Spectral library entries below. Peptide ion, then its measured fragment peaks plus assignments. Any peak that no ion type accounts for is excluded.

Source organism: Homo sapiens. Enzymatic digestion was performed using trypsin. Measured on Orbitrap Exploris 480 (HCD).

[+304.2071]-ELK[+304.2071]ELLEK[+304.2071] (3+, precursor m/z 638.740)
305.214 76 intact tag
434.256 44 b(1)
451.319 100 y(1)
547.340 15 b(2)
554.845 42 b(4)^2+
580.361 50 y(2)
611.388 22 b(5)^2+
667.929 12 b(6)^2+
668.431 13 b(6)^2+ 13C
693.446 41 y(3)
732.453 16 b(7)^2+
740.981 10 y(7)^2+
806.527 25 y(4)
935.574 21 y(5)
Probability correct: 0.90

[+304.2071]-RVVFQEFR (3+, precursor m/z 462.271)
112.087 16 imm. R-NH3
120.081 100 imm. F
158.092 24 y(1)-NH3
175.119 62 y(1)
231.161 18 b(1)^2+
258.108 5 int. QE
276.133 7 int. FQ
305.160 20 y(2)-NH3
305.214 14 intact tag
322.187 91 y(2)
403.763 8 b(4)^2+
405.176 5 int. FQE
451.229 12 y(3)
467.793 16 b(5)^2+
532.314 22 b(6)^2+
543.357 30 b(2)-NH3
562.260 10 y(4)-NH3
579.287 22 y(4)
642.425 16 b(3)-NH3
726.356 50 y(5)
789.491 6 b(4)-NH3
825.423 33 y(6)
924.492 42 y(7)
Probability correct: 0.99

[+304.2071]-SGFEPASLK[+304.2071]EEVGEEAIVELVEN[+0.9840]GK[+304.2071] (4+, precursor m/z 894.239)
120.080 14 imm. F
185.164 9 int. IV-CO
187.071 10 int. GE
201.123 8 int. SL
213.159 8 int. IV
229.118 20 int. EV
243.134 5 int. EL
259.092 7 int. EE
305.214 13 intact tag
316.113 10 int. GEE
342.202 10 int. IVE
387.150 10 int. GEEA
415.182 5 int. EEVG
451.319 32 y(1)
508.340 50 y(2)
562.351 5 int. K[+304.2071]E
623.367 83 y(3)
691.394 7 int. K[+304.2071]EE
725.377 63 b(4)
734.399 26 y(4)-H2O
752.409 100 y(4)
763.445 66 b(9)^2+
827.967 30 b(10)^2+
851.477 34 y(5)
892.488 66 b(11)^2+
942.022 79 b(12)^2+
962.487 9 b(7)-H2O
964.560 8 y(6)
970.531 16 b(13)^2+
980.497 8 b(7)
1035.054 21 b(14)^2+
1099.575 33 b(15)^2+
1126.089 6 b(16)-H2O^2+
1135.094 100 b(16)^2+
1191.636 31 b(17)^2+
1241.172 10 b(18)^2+
1305.689 17 b(19)^2+
Probability correct: 0.99

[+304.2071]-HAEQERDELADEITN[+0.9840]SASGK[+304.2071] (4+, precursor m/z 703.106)
159.076 4 int. SA
185.055 3 int. N[+0.9840]S-H2O
197.128 2 int. IT-H2O
203.066 2 int. N[+0.9840]S
215.138 2 int. IT
217.081 6 int. TN[+0.9840]
245.076 3 int. DE
305.213 4 intact tag
442.272 4 b(1)
451.319 13 y(1)
471.573 3 b(9)^3+
508.340 31 y(2)
533.595 15 b(11)^3+
576.609 9 b(12)^3+
577.363 2 y(3)-H2O
585.793 4 b(7)^2+
595.372 48 y(3)
642.353 2 b(3)
647.985 4 b(14)^3+
648.399 2 y(4)-H2O
650.315 10 b(8)^2+
666.409 11 y(4)
706.857 12 b(9)^2+
735.430 2 y(5)-H2O
742.375 14 b(10)^2+
753.443 4 y(5)
791.379 2 b(11)-NH3^2+
799.888 58 b(11)^2+
864.409 100 b(12)^2+
868.466 4 y(6)
920.951 16 b(13)^2+
962.470 3 b(14)-H2O^2+
969.512 3 y(7)
971.475 3 b(14)^2+
1028.986 6 b(15)^2+
1063.497 4 b(16)-H2O^2+
Probability correct: 0.99